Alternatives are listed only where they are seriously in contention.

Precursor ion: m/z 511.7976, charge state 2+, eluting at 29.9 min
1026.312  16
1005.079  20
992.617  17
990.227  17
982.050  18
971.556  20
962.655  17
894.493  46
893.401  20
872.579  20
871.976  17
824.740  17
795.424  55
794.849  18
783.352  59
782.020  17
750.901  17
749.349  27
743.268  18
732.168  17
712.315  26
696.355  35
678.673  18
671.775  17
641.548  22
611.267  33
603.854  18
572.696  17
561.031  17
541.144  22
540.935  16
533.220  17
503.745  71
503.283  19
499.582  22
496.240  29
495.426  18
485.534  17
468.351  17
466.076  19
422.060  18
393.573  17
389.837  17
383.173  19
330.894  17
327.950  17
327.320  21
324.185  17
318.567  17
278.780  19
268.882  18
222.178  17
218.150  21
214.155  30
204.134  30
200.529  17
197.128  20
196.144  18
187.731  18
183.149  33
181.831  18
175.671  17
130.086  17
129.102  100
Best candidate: KVVEYSVAK
Estimated confidence: fairly confident, 90%
Alternatives: none
PTMs: none; Elemental formula: C47H79N11O14; Theoretical neutral mass: 1021.5808 Da; Precursor mass error: -0.1 ppm; Share of listed intensity explained: 20%; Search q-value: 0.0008; From protein: GTP-binding protein YPTC1 (YPTC1, Q39571); Residues: 129-137; Organism: Chlamydomonas reinhardtii; Measured neutral mass: 1021.581 Da
Labelled peaks: {"y1-H2O+": 129.102, "y7+": 795.424, "y8+": 894.493, "y6+": 696.355, "y2+": 218.150, "prec-NH3++": 503.283, "y1-NH3+": 130.086}

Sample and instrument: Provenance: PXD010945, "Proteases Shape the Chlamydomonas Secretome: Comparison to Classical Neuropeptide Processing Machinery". The sample was sourced from Chlamydomonas reinhardtii. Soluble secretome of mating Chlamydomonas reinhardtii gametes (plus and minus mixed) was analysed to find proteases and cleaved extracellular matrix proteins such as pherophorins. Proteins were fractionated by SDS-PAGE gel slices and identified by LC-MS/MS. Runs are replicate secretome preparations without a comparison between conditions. Sample details: material: soluble secretome of mating gametes; extract: SDS-PAGE gel slice, tryptic digest. Protein digestion was performed with trypsin. The instrument was Orbitrap Fusion.